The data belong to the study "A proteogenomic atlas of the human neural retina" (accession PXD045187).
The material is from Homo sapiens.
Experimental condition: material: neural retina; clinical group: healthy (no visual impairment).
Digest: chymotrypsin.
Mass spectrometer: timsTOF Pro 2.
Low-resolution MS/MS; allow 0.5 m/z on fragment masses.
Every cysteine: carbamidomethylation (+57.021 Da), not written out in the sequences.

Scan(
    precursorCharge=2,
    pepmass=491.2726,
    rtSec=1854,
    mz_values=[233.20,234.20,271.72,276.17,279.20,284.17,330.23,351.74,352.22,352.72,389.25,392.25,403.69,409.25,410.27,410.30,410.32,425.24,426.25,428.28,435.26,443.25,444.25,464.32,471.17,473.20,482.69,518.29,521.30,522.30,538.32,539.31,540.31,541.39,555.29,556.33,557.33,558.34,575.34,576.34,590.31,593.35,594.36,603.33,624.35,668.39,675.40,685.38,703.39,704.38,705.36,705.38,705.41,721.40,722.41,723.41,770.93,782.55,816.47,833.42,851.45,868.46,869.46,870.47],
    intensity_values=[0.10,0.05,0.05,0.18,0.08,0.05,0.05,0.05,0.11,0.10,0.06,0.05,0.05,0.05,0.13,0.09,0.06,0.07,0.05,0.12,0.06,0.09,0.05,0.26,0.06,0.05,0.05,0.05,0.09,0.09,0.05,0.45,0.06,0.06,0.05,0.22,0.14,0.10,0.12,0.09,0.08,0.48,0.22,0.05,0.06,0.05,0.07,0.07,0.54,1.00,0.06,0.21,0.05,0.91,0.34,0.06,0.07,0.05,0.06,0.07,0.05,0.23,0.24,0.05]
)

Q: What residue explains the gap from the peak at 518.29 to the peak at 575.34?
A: The two peaks differ by 57.05; this matches glycine (G), residue mass 57.02.

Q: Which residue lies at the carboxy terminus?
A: That is phenylalanine (F).

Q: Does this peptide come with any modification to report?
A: The answer is no.

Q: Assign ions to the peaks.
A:
- y2, 279.20
- y4, 464.32
- y5, 593.35
- y6, 721.40
- y7, 868.46
- b4, 518.29
- b5, 575.34
- b6, 703.39
- b7, 816.47
- y6-NH3, 704.38
- y7-NH3, 851.45
- b6-H2O, 685.38
- a2, 233.20
- a6, 675.40
- b6^2+ or y6-H2O^2+, 352.22
- y5 iso1, 594.36
- y6-NH3 iso1, 705.36
- y6 iso1, 722.41

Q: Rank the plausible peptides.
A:
1) LFQEGKLF (confidence 99%)

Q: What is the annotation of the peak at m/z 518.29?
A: Ion: b4. m/z: 518.29. Corresponds to the first 4 residues (LFQE), charge 1+.

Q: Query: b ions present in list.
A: b4, b5, b6 and b7.